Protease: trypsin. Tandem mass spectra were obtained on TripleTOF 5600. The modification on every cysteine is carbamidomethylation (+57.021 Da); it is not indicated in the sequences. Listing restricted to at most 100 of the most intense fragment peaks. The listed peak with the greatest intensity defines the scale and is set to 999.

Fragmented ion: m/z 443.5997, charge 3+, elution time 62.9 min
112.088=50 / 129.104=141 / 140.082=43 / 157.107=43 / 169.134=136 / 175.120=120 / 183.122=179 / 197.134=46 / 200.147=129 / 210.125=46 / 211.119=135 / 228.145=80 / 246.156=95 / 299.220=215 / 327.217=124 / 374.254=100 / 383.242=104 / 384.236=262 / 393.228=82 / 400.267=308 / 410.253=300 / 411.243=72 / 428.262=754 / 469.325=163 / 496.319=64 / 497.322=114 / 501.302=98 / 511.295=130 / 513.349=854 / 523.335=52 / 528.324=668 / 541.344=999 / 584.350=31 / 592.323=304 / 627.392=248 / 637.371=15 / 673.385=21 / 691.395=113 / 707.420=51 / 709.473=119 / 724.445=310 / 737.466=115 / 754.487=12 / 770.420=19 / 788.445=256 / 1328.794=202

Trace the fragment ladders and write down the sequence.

For precursor m/z 443.5997 and charge 3+: neutral mass 1327.777 Da.

In the y series, reading runs from the C-terminus and begins at water plus a proton (19.018):
y1 175.120: +156.102 = R
y2 246.156: +71.036 = A
y3 374.254: +128.098 = K
y5 592.323: +218.069 = a mass that would fit A + M(+15.99), or M + S
y6 691.395: +99.072 = V
y7 788.445: +97.050 = P
From the last y ion to the whole peptide (MH+): 540.34 = a gap, left open

Starting from a proton (1.007), the b series reads from the N-terminus:
b2 228.145: +227.138 = a mass that would fit A + R, or L/I + N, or Q + V
b3 327.217: +99.072 = V
b4 428.262: +101.045 = T
b5 541.344: +113.082 = L/I
b7 737.466: +196.122 = a mass that would fit P + V

The steps fix [227.138 Da]VTLPV[218.069 Da]KAR, where a mass stands for residues that they leave open. Each L may be isoleucine.

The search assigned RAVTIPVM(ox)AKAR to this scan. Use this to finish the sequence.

Gap 227.138 -> RA (227.138)
Gap 218.069 -> M(ox)A (218.073)
The whole peptide comes to 1327.776 Da, against 1327.777 measured.

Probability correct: 99%
Fragment assignments:
m/z 541.344: b5
m/z 513.349: a5
m/z 428.262: b4
m/z 528.324: y5-CH4SO
m/z 724.445: y7-CH4SO
m/z 400.267: a4
m/z 592.323: y5
m/z 410.253: b4-H2O
m/z 788.445: y7
m/z 627.392: y6-CH4SO
m/z 299.220: a3
m/z 211.119: b2-NH3
m/z 200.147: a2
m/z 327.217: b3
m/z 175.120: y1
m/z 709.473: a7
m/z 737.466: b7
m/z 691.395: y6
m/z 374.254: y3
m/z 246.156: y2
m/z 228.145: b2
m/z 523.335: b5-H2O
m/z 112.088: immonium R-NH3
m/z 157.107: y1-H2O